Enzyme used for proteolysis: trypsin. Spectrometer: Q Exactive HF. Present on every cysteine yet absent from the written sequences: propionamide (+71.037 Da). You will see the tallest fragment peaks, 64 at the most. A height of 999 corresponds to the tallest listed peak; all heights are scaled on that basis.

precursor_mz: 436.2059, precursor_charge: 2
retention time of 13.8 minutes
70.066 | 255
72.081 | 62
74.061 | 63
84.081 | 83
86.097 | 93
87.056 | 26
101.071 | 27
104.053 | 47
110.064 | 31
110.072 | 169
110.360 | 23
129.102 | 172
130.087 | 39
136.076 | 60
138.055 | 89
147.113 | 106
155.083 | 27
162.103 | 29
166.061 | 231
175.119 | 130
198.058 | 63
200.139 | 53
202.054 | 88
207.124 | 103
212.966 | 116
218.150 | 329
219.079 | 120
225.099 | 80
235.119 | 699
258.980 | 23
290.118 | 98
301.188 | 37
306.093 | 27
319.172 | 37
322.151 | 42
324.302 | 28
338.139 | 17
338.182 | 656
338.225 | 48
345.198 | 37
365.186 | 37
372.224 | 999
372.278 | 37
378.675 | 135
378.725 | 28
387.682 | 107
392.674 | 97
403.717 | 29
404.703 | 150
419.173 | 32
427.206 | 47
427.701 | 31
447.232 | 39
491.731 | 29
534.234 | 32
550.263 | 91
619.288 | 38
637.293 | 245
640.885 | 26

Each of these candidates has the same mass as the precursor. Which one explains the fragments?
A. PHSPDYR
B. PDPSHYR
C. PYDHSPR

Candidate A. Number of matched b and y ions: 8 for A, 4 for B and 2 for C.

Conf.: 0.95
Assigned peaks:
- 235.119: b2
- 338.182: y2
- 70.066: immonium P
- 637.293: y5
- 110.072: immonium H
- 378.675: y6-H2O^2
- 175.119: y1
- 387.682: y6^2
- 207.124: a2
- 550.263: y4
- 225.099: HS internal
- 136.076: immonium Y
- 427.206: p-H2O^2
- 322.151: b3
- 619.288: y5-H2O
- 534.234: b5